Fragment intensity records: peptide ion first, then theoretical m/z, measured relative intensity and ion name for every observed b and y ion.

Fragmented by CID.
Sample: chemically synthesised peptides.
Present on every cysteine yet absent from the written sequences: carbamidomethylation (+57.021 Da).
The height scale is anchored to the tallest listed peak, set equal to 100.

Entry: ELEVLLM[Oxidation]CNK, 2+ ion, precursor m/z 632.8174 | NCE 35
[681.306,100] y5+;
[794.390,92] y6+;
[568.222,91] y4+;
[568.296,91] y9++;
[697.413,38] b6+;
[584.329,37] b5+;
[893.458,33] y7+;
[421.186,32] y3+;
[1022.501,19] y8+;
[844.448,19] b7+;
[471.245,18] b4+;
[372.177,17] b3+;
[1118.522,9] b9+;
[1004.479,8] b8+;
[511.754,8] y8++;
[447.233,7] y7++;
[243.134,7] b2+;
[261.156,5] y2+;
[397.699,3] y6++;
[341.157,2] y5++;
[1135.585,1] y9+

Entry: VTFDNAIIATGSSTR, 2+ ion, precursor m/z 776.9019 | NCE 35
[792.421,100] y8+;
[679.337,88] y7+;
[905.505,49] y9+;
[608.300,48] y6+;
[507.252,42] y5+;
[761.383,22] b7+;
[874.467,21] b8+;
[945.504,17] b9+;
[676.844,16] y13++;
[976.542,13] y10+;
[648.299,12] b6+;
[450.231,11] y4+;
[1090.585,10] y11+;
[1046.552,10] b10+;
[363.199,7] y3+;
[1205.612,6] y12+;
[1190.605,5] b12+;
[1352.680,5] y13+;
[727.368,5] y14++;
[463.219,5] b4+;
[1103.573,4] b11+;
[577.262,4] b5+;
[603.310,2] y12++;
[1378.685,2] b14+;
[276.167,2] y2+;
[1277.637,1] b13+;
[1453.728,1] y14+;
[348.192,1] b3+;
[453.256,1] y9++

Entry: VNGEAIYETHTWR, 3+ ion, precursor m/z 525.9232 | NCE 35
[681.826,100] y11++;
[588.793,34] y9++;
[738.847,34] y12++;
[496.733,19] y7++;
[553.275,18] y8++;
[653.315,12] y10++;
[214.119,7] b2+;
[350.680,4] y5++;
[271.140,4] b3+;
[415.201,3] y6++;
[175.119,2] y1+;
[462.246,2] y3+;
[400.183,2] b4+;
[599.305,1] y4+;
[700.353,1] y5+;
[471.220,1] b5+;
[992.458,1] y7+;
[701.325,1] b12++;
[361.198,1] y2+;
[829.395,1] y6+;
[300.156,1] y4++;
[584.304,1] b6+;
[876.410,1] b8+;
[747.367,1] b7+;
[608.286,1] b11++;
[557.762,1] b10++;
[1176.580,1] y9+;
[1105.542,1] y8+;
[977.457,1] b9+

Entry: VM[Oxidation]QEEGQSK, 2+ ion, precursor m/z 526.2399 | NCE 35
[805.369,100] y7+;
[476.706,40] y8++;
[419.225,25] y4+;
[677.310,22] y6+;
[247.111,22] b2+;
[548.267,17] y5+;
[504.212,15] b4+;
[818.335,10] b7+;
[375.170,8] b3+;
[234.145,7] y2+;
[633.255,6] b5+;
[905.367,5] b8+;
[952.404,3] y8+;
[403.188,2] y7++;
[690.276,2] b6+;
[362.203,2] y3+;
[339.159,1] y6++

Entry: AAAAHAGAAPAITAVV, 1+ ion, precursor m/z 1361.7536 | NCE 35
[1244.675,100] b15+;
[692.347,76] b9+;
[973.521,39] b12+;
[1145.606,30] b14+;
[621.310,21] b8+;
[860.437,16] b11+;
[1074.569,14] b13+;
[1077.605,10] y12+;
[550.273,7] b7+;
[1148.642,5] y13+;
[493.252,5] b6+;
[670.413,3] y7+;
[1219.679,3] y14+;
[940.546,3] y11+;
[789.400,3] b10+;
[741.451,3] y8+;
[1290.716,2] y15+;
[422.215,2] b5+;
[869.509,1] y10+;
[812.488,1] y9+

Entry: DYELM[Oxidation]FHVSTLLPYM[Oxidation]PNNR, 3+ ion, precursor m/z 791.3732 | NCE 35
[907.409,100] y7+;
[733.355,84] b12++;
[454.208,37] y7++;
[676.813,23] b11++;
[500.258,22] y4+;
[668.260,21] b5+;
[510.750,12] y8++;
[936.931,12] b15++;
[1465.703,11] b12+;
[647.293,11] y5+;
[1352.619,11] b11+;
[1020.493,10] y8+;
[661.332,7] y11++;
[926.448,7] y15++;
[810.356,6] y6+;
[617.816,5] y10++;
[710.866,5] y12++;
[620.271,5] b10++;
[405.682,4] y6++;
[863.413,4] b14++;
[1051.455,3] b8+;
[952.387,3] b7+;
[408.140,3] b3+;
[982.990,3] y16++;
[815.328,2] b6+;
[985.457,2] b16++;
[569.747,2] b9++;
[1042.479,2] b17++;
[1321.657,2] y11+;
[1239.535,2] b10+;
[1138.487,2] b9+;
[526.231,2] b8++;
[324.150,1] y5++;
[521.224,1] b4+;
[1133.577,1] y9+;
[289.162,1] y2+;
[476.697,1] b7++;
[567.292,1] y9++;
[279.098,1] b2+;
[403.205,1] y3+;
[1704.853,1] y14+